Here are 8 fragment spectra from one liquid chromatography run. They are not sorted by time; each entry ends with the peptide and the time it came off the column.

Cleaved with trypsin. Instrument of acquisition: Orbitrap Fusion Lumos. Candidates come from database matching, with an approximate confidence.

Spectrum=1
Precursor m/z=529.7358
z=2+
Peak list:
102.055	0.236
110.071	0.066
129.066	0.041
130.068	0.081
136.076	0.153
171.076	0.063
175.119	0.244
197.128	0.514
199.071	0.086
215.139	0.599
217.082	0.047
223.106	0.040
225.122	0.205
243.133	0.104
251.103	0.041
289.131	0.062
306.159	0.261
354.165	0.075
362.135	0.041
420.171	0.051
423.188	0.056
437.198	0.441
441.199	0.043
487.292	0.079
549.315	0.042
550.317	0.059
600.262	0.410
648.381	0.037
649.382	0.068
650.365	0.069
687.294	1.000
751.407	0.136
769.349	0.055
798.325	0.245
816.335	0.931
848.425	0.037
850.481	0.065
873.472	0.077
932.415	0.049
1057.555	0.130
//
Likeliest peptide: ELESYMMR
Chance of being right: 99%
Annotated peaks: 175.119 = y1, 306.159 = y2, 437.198 = y3, 600.262 = y4, 687.294 = y5, 816.335 = y6, 243.133 = b2, 289.131 = y2-17, 420.171 = y3-17, 798.325 = y6-18, 225.122 = b2-18, 354.165 = b3-18, 441.199 = b4-18, 102.055 = a1, 215.139 = a2, 199.071 = int. ES-18, 217.082 = int. ES, 223.106 = int. SY-28, 251.103 = int. SY, 136.076 = immonium Y
Recorded at 8.9 min

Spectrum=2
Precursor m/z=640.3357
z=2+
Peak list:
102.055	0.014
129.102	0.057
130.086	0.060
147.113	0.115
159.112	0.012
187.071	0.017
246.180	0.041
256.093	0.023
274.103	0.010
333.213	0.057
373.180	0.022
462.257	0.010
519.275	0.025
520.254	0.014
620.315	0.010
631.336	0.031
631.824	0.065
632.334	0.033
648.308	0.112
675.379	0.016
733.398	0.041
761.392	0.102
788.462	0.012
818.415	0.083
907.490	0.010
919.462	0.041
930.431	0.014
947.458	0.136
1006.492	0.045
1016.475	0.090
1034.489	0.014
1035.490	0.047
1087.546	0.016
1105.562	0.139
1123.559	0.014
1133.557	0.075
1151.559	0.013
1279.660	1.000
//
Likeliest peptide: RSEFQLGESVK
Chance of being right: 99%
Annotated peaks: 147.113 = y1, 246.180 = y2, 333.213 = y3, 462.257 = y4, 519.275 = y5, 907.490 = y8, 1123.559 = y10, 373.180 = b3, 520.254 = b4, 648.308 = b5, 761.392 = b6, 818.415 = b7, 947.458 = b8, 1034.489 = b9, 1133.557 = b10, 129.102 = y1-18, 130.086 = y1-17, 1105.562 = y10-18, 930.431 = b8-17, 1016.475 = b9-18, 620.315 = a5, 733.398 = a6, 919.462 = a8, 1006.492 = a9, 631.336 = precursor-18^2, 631.824 = precursor-17^2, 1279.660 = precursor, 187.071 = int. GE, 256.093 = int. GES-18, 274.103 = int. GES, 102.055 = immonium E
Recorded at 6.7 min

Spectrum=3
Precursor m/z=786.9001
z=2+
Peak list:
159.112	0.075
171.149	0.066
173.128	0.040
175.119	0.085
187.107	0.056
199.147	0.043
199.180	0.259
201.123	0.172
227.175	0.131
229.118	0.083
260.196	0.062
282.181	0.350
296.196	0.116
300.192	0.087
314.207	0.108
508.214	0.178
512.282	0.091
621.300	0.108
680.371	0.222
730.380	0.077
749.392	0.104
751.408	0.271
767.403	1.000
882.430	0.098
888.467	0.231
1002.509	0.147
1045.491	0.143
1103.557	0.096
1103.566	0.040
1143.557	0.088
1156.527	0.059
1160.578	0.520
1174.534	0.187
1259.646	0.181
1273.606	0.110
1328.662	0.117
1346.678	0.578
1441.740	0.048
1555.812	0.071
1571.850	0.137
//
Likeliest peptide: LSVVEYDPGTHDLK
Chance of being right: 99%
Annotated peaks: 260.196 = y2, 512.282 = y4, 767.403 = y7, 882.430 = y8, 1045.491 = y9, 1174.534 = y10, 1273.606 = y11, 201.123 = b2, 300.192 = b3, 749.392 = y7-18, 1156.527 = y10-18, 282.181 = b3-18, 173.128 = a2, 508.214 = int. PGTHD, 621.300 = int. PGTHDL
Recorded at 9.1 min

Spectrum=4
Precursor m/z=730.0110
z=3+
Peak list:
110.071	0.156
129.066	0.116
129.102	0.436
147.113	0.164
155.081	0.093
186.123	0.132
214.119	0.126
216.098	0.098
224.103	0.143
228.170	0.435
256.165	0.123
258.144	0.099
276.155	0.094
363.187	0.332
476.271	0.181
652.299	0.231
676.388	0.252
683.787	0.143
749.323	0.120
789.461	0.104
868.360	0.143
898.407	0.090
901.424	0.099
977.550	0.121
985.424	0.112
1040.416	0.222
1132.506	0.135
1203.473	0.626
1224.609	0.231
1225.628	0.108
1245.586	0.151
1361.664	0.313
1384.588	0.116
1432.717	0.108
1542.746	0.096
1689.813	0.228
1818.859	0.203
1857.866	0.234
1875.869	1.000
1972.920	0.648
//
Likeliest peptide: AGSPGEEQAHSC[+57.0215]STLSLLSEK
Chance of being right: 99%
Annotated peaks: 147.113 = y1, 276.155 = y2, 363.187 = y3, 476.271 = y4, 676.388 = y6, 977.550 = y9, 1224.609 = y11, 1361.664 = y12, 1432.717 = y13, 1689.813 = y15, 1818.859 = y16, 1875.869 = y17, 1972.920 = y18, 129.066 = b2, 216.098 = b3, 129.102 = y1-18, 258.144 = y2-18, 1542.746 = y14-18, 901.424 = y16-17^2, 1857.866 = y17-18, 155.081 = int. PG, 110.071 = immonium H
Recorded at 8.6 min

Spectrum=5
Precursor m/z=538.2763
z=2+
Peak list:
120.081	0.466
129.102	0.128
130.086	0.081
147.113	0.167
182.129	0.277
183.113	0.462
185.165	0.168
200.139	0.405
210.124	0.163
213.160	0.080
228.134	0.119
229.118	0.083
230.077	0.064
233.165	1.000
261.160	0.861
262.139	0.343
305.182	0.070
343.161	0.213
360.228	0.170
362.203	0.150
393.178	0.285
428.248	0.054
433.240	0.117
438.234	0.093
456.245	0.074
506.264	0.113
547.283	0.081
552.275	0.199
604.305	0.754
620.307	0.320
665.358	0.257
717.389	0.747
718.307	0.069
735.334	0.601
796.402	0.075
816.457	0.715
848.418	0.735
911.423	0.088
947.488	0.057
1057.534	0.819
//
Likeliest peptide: QVLDNLMDK
Chance of being right: 99%
Annotated peaks: 147.113 = y1, 262.139 = y2, 393.178 = y3, 506.264 = y4, 620.307 = y5, 735.334 = y6, 848.418 = y7, 947.488 = y8, 228.134 = b2, 456.245 = b4, 129.102 = y1-18, 130.086 = y1-17, 718.307 = y6-17, 210.124 = b2-18, 438.234 = b4-18, 552.275 = b5-18, 665.358 = b6-18, 796.402 = b7-18, 911.423 = b8-18, 200.139 = a2, 428.248 = a4, 343.161 = int. LDN
Recorded at 9.8 min

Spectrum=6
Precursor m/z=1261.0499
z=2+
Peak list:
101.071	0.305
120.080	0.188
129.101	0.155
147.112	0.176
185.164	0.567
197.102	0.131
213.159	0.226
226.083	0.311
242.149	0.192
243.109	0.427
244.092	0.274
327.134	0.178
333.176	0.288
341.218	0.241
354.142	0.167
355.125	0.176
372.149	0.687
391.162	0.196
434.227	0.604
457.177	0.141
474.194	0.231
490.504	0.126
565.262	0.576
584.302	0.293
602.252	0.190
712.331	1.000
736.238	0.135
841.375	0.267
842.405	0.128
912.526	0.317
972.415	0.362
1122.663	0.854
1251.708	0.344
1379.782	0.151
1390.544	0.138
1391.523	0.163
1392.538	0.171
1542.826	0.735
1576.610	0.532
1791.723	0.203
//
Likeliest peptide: VIQNEFTLGEEC[+57.0215]EMEFMTGEK
Chance of being right: 99%
Annotated peaks: 147.112 = y1, 333.176 = y3, 434.227 = y4, 565.262 = y5, 712.331 = y6, 841.375 = y7, 972.415 = y8, 1390.544 = y11, 1576.610 = y13, 213.159 = b2, 341.218 = b3, 584.302 = b5, 129.101 = y1-18, 185.164 = a2, 226.083 = int. NE-18, 242.149 = int. IQ, 243.109 = int. QN, 244.092 = int. NE, 354.142 = int. QNE-18, 372.149 = int. QNE, 391.162 = int. NEF, 101.071 = immonium Q, 120.080 = immonium F
Recorded at 14.6 min

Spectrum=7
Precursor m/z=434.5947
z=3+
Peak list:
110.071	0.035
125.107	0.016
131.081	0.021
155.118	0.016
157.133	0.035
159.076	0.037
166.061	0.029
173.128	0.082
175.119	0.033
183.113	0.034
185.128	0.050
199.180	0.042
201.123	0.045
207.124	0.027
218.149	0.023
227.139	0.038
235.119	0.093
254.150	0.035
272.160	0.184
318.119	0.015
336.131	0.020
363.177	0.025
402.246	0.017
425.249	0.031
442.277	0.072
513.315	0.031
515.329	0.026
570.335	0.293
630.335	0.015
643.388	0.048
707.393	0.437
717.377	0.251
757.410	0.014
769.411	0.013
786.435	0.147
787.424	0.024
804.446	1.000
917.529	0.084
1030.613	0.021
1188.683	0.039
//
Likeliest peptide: LSALLPHGAPGLR
Chance of being right: 99%
Annotated peaks: 175.119 = y1, 442.277 = y4, 513.315 = y5, 570.335 = y6, 707.393 = y7, 804.446 = y8, 917.529 = y9, 1030.613 = y10, 1188.683 = y12, 201.123 = b2, 272.160 = b3, 425.249 = y4-17, 787.424 = y8-17, 183.113 = b2-18, 254.150 = b3-18, 173.128 = a2, 131.081 = int. SA-28, 157.133 = int. AL-28, 159.076 = int. SA, 185.128 = int. AL, 207.124 = int. PH-28, 235.119 = int. PH, 363.177 = int. PHGA, 110.071 = immonium H
Recorded at 9.6 min

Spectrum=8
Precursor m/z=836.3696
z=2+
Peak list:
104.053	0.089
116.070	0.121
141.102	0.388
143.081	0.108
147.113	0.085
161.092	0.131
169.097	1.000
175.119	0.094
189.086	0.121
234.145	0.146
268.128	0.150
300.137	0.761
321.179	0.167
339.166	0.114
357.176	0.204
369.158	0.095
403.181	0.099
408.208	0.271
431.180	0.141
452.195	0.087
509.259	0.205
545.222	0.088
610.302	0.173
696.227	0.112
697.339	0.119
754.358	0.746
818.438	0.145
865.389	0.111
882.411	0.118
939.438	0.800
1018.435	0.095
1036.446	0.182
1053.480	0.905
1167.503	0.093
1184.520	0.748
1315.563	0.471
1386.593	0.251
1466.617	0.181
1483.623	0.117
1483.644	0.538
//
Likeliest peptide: STPAMMNGQGSTTSSSK
Chance of being right: 99%
Annotated peaks: 147.113 = y1, 234.145 = y2, 321.179 = y3, 408.208 = y4, 509.259 = y5, 610.302 = y6, 697.339 = y7, 754.358 = y8, 882.411 = y9, 939.438 = y10, 1053.480 = y11, 1184.520 = y12, 1315.563 = y13, 1386.593 = y14, 1483.644 = y15, 189.086 = b2, 357.176 = b4, 865.389 = y9-17, 1036.446 = y11-17, 1167.503 = y12-17, 1466.617 = y15-17, 268.128 = b3-18, 339.166 = b4-18, 161.092 = a2, 141.102 = int. PA-28, 169.097 = int. PA, 300.137 = int. PAM, 431.180 = int. PAMM, 545.222 = int. PAMMN, 104.053 = immonium M
Recorded at 5.0 min